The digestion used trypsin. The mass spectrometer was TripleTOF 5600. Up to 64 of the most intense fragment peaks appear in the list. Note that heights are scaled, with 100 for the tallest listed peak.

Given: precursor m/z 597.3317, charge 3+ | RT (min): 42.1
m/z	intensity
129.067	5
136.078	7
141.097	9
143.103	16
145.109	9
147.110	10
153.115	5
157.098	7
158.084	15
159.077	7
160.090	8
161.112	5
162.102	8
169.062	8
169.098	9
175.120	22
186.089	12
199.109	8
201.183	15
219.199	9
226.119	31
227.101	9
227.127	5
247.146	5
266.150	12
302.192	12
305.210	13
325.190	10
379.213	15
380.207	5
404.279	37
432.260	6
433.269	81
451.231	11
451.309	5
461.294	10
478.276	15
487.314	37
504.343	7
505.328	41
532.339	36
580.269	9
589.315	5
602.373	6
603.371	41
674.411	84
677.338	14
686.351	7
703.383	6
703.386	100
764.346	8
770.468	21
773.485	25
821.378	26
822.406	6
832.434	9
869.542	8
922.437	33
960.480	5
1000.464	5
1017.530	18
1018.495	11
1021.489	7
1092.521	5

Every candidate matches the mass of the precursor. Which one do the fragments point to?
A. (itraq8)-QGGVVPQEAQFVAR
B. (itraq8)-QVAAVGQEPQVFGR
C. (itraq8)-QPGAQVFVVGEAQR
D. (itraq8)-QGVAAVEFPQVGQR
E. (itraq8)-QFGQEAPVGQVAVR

Option B.

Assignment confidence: confident, 99%
Explained peaks: int VG 157.098, y1+ 175.120, int GQ 186.089, int EP-CO 199.109, int PQ 226.119, int EP 227.101, intact tag 305.210, y3+ 379.213, b1+ 433.269, y4+ 478.276, a2+ 504.343, b2+ 532.339, y5-NH3+ 589.315, b3+ 603.371, b4+ 674.411, y6-NH3+ 686.351, y6+ 703.386, b5+ 773.485, y7+ 832.434, y8+ 960.480, y9+ 1017.530